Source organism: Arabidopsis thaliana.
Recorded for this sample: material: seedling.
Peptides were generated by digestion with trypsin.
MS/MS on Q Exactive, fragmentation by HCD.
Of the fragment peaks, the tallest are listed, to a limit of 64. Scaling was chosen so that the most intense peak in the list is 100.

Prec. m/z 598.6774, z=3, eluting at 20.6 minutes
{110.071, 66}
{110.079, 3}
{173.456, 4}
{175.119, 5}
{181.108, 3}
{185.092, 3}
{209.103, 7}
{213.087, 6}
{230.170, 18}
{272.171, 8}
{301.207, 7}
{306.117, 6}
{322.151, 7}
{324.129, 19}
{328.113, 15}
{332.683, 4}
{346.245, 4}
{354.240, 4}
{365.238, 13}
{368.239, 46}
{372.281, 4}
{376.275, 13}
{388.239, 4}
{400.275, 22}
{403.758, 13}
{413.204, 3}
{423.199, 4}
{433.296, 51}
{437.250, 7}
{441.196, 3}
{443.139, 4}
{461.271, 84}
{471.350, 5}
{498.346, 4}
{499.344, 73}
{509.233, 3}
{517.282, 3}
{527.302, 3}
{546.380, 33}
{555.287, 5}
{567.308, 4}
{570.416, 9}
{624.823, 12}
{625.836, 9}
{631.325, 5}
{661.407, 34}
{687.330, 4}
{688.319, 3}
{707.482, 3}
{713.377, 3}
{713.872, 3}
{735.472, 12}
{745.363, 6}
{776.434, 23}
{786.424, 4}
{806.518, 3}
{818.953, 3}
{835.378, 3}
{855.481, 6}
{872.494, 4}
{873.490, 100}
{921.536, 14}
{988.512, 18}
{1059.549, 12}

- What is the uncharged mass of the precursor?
  Applying (m/z − 1.00728) × 3 yields 1793.010 Da.

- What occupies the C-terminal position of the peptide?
  Lysine, written K.

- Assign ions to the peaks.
  376.28: y(1)+
433.30: y(2)+
546.38: y(3)+
661.41: y(4)+
776.43: y(5)+
873.49: y(6)+
437.25: y(6)++
988.51: y(7)+
1059.55: y(8)+
301.21: b(1)+
400.28: b(2)+
499.34: b(3)+
735.47: b(5)+
368.24: b(5)++
403.76: b(6)++
921.54: b(7)+
461.27: b(7)++
567.31: b(9)++
624.82: b(10)++
855.48: y(6)-H2O+
372.28: a(2)+
471.35: a(3)+
181.11: internal HA-CO
185.09: internal DP-CO
209.10: internal HA
213.09: internal DP
324.13: internal HAD
328.11: internal DPD
423.20: internal VHAD
441.20: internal PDDL
443.14: internal DPDD
110.07: imm. H
230.17: intact tag

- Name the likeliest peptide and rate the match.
  [TMT6plex]-AVVVHADPDDLGK[TMT6plex]
Match confidence: 0.99

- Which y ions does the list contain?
  y1, y2, y3, y4, y5, y6, y7 and y8.